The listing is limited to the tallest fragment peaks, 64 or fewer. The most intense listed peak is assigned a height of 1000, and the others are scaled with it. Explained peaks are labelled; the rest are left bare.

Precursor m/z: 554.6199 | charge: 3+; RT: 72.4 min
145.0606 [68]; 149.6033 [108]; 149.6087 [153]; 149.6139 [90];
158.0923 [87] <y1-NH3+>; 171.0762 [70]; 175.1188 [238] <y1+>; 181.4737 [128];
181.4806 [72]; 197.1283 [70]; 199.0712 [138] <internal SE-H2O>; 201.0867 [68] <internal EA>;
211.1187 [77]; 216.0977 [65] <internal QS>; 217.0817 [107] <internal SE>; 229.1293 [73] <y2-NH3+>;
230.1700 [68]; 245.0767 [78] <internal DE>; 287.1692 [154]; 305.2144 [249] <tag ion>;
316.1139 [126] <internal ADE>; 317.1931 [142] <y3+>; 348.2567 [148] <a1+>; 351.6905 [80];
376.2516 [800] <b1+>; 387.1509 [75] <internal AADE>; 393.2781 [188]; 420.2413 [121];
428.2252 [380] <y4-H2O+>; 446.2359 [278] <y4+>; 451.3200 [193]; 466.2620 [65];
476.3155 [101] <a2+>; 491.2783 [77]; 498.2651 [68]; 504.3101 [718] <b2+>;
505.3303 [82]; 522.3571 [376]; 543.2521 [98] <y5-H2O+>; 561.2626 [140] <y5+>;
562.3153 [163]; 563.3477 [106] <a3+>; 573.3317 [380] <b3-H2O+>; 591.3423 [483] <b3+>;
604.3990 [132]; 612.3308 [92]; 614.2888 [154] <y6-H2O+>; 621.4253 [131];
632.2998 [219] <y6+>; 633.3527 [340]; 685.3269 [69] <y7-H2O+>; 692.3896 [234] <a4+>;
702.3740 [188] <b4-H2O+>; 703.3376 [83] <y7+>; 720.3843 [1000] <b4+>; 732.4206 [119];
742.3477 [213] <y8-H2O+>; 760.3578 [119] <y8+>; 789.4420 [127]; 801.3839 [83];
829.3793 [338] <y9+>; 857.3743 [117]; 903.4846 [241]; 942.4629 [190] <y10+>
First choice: [+304.2071]-AQSELS[-18.0106]GAADEAAR 80%; or none of these 20%
Measured neutral mass: 1660.838 Da

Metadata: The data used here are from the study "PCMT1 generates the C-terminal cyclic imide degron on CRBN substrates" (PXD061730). Organisms in this study: Homo sapiens and Mus musculus. Experimental condition: run type: fraction series; material: hippocampus; tmt channels: wild type and Crbn knockout mice (4 each); fraction: 4. The protease here was trypsin. Mass spectrometer: Orbitrap Eclipse. Fragmentation method: HCD.